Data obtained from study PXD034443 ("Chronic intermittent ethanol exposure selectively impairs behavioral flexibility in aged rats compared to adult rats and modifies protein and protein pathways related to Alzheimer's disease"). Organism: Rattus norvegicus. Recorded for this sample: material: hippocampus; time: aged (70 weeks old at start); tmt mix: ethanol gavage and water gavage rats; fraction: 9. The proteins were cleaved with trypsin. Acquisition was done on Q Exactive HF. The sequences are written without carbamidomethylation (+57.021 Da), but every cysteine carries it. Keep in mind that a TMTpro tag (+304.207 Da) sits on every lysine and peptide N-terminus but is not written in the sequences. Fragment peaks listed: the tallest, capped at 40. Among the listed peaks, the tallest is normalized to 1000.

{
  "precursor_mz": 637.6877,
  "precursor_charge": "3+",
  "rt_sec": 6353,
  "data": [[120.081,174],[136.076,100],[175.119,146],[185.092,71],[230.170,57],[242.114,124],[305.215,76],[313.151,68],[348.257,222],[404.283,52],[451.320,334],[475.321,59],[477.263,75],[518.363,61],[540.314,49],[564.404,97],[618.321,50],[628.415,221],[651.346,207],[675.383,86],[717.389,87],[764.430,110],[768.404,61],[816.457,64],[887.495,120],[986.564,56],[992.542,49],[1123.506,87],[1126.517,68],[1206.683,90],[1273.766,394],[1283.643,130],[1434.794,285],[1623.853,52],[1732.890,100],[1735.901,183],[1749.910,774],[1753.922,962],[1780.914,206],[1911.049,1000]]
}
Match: ASGRQSQQLLHPER - 0.35; GDVENTILDILGGLR with a sodium ion in place of a proton (+21.982 Da); the site is not settled - 0.25; something else - 0.40
Neutral mass: 1910.041 Da
Identified fragments, assuming the first: y1 (175.12); y5 (651.35); y6 (764.43); y10++ (618.32); y13++ (768.40); a1 (348.26)